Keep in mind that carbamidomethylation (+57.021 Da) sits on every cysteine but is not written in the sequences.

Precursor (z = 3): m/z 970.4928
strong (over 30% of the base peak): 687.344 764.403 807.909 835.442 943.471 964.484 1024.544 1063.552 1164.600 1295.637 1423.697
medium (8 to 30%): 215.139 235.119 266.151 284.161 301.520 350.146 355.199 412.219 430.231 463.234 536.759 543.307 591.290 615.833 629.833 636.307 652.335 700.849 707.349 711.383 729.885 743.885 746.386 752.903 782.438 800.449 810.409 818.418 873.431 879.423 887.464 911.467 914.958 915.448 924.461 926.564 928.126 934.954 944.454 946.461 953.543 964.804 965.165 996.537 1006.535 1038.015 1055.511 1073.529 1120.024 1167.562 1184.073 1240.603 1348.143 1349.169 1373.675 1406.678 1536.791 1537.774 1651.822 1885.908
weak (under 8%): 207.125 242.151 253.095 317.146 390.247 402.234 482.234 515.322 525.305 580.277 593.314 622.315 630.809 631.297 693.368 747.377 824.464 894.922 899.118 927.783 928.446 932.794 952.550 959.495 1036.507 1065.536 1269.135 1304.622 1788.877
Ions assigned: 390.247 y3 +SRK, 764.403 y6 +PNY, 835.442 y7 +A, 964.484 y8 +E, 1063.552 y9 +V, 1164.600 y10 +T, 1295.637 y11 +M, 1423.697 y12 +Q, 1536.791 y13 +I, 1651.822 y14 +D, 1788.877 y15 +H, 894.922 y15++, 1885.908 y16 +P, 943.471 y16++, 1055.511 y18++ +SH, 1120.024 y19++ +E, 1184.073 y20++ +K, 1240.603 y21++ +L, 1269.135 y22++ +G, 1348.143 y24++ +SA, 899.118 y24+++, 932.794 y25+++ +T, 215.139 b2 +IT, 430.231 b5 +SAG, 543.307 b6 +L, 800.449 b8 +KE, 1024.544 b10 +SH, 629.833 b12++ +PH, 1373.675 b13 +D, 687.344 b13++, 743.885 b14++ +I, 807.909 b15++ +Q, 873.431 b16++ +M, 1038.015 b19++ +TVE, 1073.529 b20++ +A, 746.386 y6-H2O, 747.377 y6-NH3, 818.418 y7-NH3, 946.461 y8-H2O, 1406.678 y12-NH3, 934.954 y16-NH3++, 284.161 b3-H2O, 355.199 b4-H2O, 412.219 b5-H2O, 525.305 b6-H2O, 782.438 b8-H2O, 1006.535 b10-H2O, 914.958 b17-H2O++, 915.448 b17-NH3++, 402.234 a5, 515.322 a6, 964.804 precursor-NH3+++, 207.125 int(HP-CO), 235.119 int(HP), 242.151 int(IQ), 253.095 int(HD), 317.146 int(TSAG), 350.146 int(PHD), 482.234 int(KESH), 591.290 int(PHDIQ)
Proposed sequence: ITSAGLKESHPHDIQMTVEAPNYSRK
Match probability: 99%
Next best: none
PTMs: none
Calculated mass: 2908.4501 Da
Intensity explained: 76%
Bond coverage: 19 of 25
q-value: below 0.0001
Source protein: Inosine-5'-monophosphate dehydrogenase (guaB, A0ABY6IA49)
Residues: 474-499
Order not shown by the fragments: S3-A4, S9-H10, P21-Y23, S24-K26

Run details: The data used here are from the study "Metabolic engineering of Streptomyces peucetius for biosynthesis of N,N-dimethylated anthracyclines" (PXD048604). The biological source of the sample is Streptomyces peucetius subsp. caesius. The enzyme used for digestion was trypsin. Fragmentation by HCD; spectra measured on Q Exactive HF.